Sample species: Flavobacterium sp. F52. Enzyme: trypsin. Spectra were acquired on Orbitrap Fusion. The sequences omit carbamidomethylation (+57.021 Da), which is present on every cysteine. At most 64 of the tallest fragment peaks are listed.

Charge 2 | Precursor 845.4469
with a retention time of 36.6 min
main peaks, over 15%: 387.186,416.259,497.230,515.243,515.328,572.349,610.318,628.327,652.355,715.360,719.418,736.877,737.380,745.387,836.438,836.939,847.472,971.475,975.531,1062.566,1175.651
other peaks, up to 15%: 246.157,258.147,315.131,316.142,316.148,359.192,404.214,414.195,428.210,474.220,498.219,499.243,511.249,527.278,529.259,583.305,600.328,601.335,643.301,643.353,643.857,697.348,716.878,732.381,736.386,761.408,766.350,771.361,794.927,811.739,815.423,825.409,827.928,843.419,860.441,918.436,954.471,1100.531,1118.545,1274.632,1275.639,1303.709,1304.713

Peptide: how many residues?
16 residues.

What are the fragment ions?
y2 246.157
y4 416.259
y5 515.328
y6 572.349
y7 719.418
y8 847.472
y9 975.531
y10 1062.566
y11 1175.651
y12 1303.709
y12^2 652.355
y13^2 716.878
y14^2 745.387
y15^2 794.927
b3 258.147
b4 387.186
b5 515.243
b6 628.327
b7 715.360
b8 843.419
b9 971.475
b10 1118.545
b12 1274.632
y12-H2O^2 643.353
y14-H2O^2 736.386
y14-NH3^2 736.877
b5-H2O 497.230
b5-NH3 498.219
b6-H2O 610.318
b7-H2O 697.348
b8-H2O 825.409
b10-H2O 1100.531
a4 359.192
a6 600.328
a8 815.423
parent-H2O^2 836.438
parent-NH3^2 836.939
int GEQ 315.131
int VGEQ 414.195
int GEQL 428.210
y12-H2O^2 isotope 643.857
y14-NH3^2 isotope 737.380
y12 isotope 1304.713

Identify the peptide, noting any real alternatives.
TVGEQLSQQFGVGLAR
ID confidence: 0.99

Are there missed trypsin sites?
There are none.

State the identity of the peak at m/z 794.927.
That's y15^2 at m/z 794.927, in other words the last 15 residues (VGEQLSQQFGVGLAR), charge 2+.